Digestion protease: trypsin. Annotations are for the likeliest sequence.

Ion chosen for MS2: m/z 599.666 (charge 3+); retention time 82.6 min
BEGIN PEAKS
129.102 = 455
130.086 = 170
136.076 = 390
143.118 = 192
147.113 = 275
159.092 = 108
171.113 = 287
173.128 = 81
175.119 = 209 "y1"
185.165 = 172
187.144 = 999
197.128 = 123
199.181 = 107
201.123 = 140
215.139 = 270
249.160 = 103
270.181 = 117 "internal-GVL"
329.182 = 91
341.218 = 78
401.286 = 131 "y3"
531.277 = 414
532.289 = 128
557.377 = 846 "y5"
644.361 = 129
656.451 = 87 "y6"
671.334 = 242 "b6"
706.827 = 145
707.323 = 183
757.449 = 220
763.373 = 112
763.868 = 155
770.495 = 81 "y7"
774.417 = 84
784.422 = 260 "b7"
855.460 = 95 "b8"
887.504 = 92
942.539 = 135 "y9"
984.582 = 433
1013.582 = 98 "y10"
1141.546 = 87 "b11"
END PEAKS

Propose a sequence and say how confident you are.
KQLDEGIAGDNVGVLLR
Match probability: 0.99